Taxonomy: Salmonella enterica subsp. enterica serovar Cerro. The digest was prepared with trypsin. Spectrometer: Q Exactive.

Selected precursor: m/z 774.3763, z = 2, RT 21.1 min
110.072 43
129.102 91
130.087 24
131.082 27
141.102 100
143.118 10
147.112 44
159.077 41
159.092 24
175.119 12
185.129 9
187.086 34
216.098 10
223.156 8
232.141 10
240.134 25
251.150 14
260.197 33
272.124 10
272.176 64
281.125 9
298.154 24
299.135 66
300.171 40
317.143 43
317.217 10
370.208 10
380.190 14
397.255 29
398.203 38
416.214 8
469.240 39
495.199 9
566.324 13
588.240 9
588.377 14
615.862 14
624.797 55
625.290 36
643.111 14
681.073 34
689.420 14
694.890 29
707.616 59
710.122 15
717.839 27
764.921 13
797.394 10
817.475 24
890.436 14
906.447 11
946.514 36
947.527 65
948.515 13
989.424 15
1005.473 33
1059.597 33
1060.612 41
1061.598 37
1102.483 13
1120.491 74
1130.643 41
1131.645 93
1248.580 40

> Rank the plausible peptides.
LWKDDDNTYHLK - 99%

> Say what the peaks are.
110.072 imm(H) | 129.102 y1-H2O | 130.087 y1-NH3 | 147.112 y1 | 159.092 imm(W) | 260.197 y2 | 272.176 a2 | 300.171 b2 | 397.255 y3 | 624.797 y10++ | 717.839 y11++ | 890.436 y7 | 1005.473 y8 | 1102.483 y9-H2O | 1120.491 y9 | 1248.580 y10

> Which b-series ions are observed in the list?
b2.